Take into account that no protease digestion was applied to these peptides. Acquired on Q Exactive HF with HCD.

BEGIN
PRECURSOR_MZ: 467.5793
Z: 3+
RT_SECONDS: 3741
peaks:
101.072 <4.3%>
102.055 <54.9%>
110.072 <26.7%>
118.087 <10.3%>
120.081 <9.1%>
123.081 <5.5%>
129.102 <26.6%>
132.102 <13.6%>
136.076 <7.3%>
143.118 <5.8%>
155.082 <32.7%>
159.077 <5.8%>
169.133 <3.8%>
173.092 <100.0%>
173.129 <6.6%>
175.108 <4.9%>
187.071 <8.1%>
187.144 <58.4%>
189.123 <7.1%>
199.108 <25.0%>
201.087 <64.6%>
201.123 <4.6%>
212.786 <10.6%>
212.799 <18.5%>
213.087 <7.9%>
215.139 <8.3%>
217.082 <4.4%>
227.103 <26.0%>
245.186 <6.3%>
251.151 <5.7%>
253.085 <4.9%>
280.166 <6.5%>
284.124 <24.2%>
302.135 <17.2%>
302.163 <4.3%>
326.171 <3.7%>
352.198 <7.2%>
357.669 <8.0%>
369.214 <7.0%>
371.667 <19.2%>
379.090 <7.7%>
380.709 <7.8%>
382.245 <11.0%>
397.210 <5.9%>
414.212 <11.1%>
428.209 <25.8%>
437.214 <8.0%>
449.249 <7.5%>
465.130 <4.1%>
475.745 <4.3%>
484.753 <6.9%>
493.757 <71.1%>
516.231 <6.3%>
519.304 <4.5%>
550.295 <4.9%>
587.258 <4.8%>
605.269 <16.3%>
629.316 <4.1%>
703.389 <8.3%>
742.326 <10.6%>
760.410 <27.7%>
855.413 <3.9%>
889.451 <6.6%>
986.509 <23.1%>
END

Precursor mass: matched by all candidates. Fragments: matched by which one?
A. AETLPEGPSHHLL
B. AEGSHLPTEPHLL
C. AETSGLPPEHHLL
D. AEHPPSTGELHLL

A; AETLPEGPSHHLL. Matched fragment ions of the b and y series: 14 for A, 4 for B, 7 for C and 4 for D.

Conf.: 99%
Fragment annotation: Imm-E = 102.055; Imm-H = 110.072; y1 = 132.102; GP internal = 155.082; EG-28 internal = 159.077; a2 = 173.092; EG internal = 187.071; TL-28 internal = 187.144; PE-28 internal = 199.108; b2 = 201.087; TL internal = 215.139; PE internal = 227.103; y2 = 245.186; HL internal = 251.151; b3-18 = 284.124; b3 = 302.135; y6^2 = 352.198; y7^2 = 380.709; y3 = 382.245; b4-18 = 397.210; y9-18^2 = 484.753; y9^2 = 493.757; y4 = 519.304; y10^2 = 550.295; PEGPSH internal = 605.269; y6 = 703.389; y7 = 760.410; y8 = 889.451; y9 = 986.509